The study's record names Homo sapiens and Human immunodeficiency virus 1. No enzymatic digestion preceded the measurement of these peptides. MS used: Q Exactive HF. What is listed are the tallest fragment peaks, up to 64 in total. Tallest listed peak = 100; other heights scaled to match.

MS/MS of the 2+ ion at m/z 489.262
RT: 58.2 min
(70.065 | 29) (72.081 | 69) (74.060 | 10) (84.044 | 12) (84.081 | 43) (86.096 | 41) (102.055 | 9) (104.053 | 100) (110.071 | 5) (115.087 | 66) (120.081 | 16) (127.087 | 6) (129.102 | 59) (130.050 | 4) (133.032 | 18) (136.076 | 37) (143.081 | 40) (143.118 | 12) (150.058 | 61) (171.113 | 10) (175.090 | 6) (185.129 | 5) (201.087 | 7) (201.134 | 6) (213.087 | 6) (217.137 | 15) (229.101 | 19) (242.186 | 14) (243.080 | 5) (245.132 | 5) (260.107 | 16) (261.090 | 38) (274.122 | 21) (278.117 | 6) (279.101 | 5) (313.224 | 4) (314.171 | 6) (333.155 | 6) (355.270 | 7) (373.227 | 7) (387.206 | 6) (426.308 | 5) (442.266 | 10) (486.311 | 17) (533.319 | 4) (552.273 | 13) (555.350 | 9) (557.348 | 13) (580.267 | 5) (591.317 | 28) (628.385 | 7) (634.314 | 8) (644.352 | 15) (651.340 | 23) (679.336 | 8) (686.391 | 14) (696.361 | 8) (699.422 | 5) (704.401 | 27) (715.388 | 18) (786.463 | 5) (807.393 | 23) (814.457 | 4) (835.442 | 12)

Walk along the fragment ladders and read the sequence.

From precursor m/z 489.262 and charge 2+, the neutral mass comes to 976.509 Da.

y ladder (C-terminus first), start = water + proton (19.018):
y1 150.058: +131.040 = M
y2 279.101: +129.043 = E
y? 591.317: +312.216 = tentatively R + R
y? 704.401: +113.084 = L/I
y? 835.442: +131.041 = M
Beyond the last y ion, up to the whole peptide (MH+): 142.07 = tentatively A + A

b ions: N-terminus first, starting mass one proton (1.007):
b2 143.081: +142.074 = tentatively A + A
b3 274.122: +131.041 = M
b4 387.206: +113.084 = L/I
b6 628.385: +241.179 = perhaps K + L/I (order unknown)
b7 699.422: +71.037 = A
Gap from the last b ion to MH+ - H2O: 260.08 = perhaps E + M (order unknown)

Partial sequence: [gap 142.074]ML[gap 241.179]AEM. Each L may be isoleucine.

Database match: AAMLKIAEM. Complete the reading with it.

- AA: calculated 142.074, observed 142.074
- KI: calculated 241.179, observed 241.179
The whole peptide comes to 976.509 Da, against 976.509 measured.

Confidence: 99%
What each peak is: 84.04 = imm(E-H2O); 84.08 = imm(K-NH3); 86.10 = imm(L/I); 102.06 = imm(E); 104.05 = imm(M); 115.09 = a2; 143.08 = b2; 150.06 = y1; 185.13 = int IA; 201.09 = int AE; 217.14 = int ML-CO; 242.19 = int LK; 245.13 = int ML; 261.09 = y2-H2O; 274.12 = b3; 279.10 = y2; 313.22 = int KIA; 314.17 = int IAE; 355.27 = int LKI; 373.23 = int MLK; 387.21 = b4; 426.31 = int LKIA; 442.27 = int KIAE; 486.31 = int MLKI; 591.32 = y5; 628.39 = b6; 686.39 = y6-H2O; 699.42 = b7; 704.40 = y6; 835.44 = y7